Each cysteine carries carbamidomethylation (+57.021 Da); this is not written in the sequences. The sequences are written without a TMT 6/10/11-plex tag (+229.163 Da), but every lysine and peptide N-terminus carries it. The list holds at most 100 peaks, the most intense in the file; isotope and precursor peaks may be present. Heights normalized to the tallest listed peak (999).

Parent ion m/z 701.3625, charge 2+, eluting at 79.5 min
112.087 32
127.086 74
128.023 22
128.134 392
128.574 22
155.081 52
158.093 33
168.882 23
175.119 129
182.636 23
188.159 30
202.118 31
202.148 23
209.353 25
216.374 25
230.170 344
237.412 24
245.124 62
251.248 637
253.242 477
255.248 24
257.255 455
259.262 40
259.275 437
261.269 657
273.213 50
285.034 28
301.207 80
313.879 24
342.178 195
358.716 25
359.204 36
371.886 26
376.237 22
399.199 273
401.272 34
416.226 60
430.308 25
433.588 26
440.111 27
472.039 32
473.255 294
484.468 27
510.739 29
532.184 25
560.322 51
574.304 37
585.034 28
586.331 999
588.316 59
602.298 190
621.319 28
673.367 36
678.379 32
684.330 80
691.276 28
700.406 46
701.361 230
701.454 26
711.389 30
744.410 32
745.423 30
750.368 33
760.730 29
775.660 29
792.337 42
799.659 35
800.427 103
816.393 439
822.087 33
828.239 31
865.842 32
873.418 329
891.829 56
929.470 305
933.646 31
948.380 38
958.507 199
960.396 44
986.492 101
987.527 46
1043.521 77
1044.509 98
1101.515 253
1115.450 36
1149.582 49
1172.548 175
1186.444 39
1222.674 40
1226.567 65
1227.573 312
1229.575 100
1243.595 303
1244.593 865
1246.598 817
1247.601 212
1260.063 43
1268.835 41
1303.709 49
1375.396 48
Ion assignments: 112.087: imm. R-NH3 | 128.134: tag reporter | 158.093: y1-NH3 | 175.119: y1 | 230.170: tag ion | 245.124: y2-NH3 | 273.213: a1 | 301.207: b1 | 342.178: y3-NH3 | 359.204: y3 | 399.199: y4-NH3 | 416.226: y4 | 473.255: b3 | 574.304: a4 | 586.331: y6 | 602.298: b4 | 684.330: y7-NH3 | 701.361: precursor^2+ | 800.427: y8 | 816.393: b6 | 873.418: b7 | 929.470: y9 | 958.507: a8 | 986.492: b8 | 1043.521: b9 | 1101.515: y11
Call: AGDEVDGLGPSR
Certainty: near certain, 99%
Formula: C55[13C]4H97N16[15N]O22; Precursor mass error: +0.4 ppm; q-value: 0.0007; Protein: P-type Ca(2+) transporter (MGAL_10B007397, A0A8B6GRE3); Position in protein: 2-13; Protein's organism: Mytilus galloprovincialis; Precursor neutral mass: 1400.710 Da

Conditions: Sample: Mytilus galloprovincialis. Experimental condition: run type: fraction series; material: gills; mixed conditions: control, solvent control (acetone) and TDCPP 10 µg/L at 7 and 28 days; extract: high pH reversed-phase peptide fraction; fraction: fraction 1. Proteins were proteolysed with trypsin. These spectra were measured on LTQ Orbitrap Elite.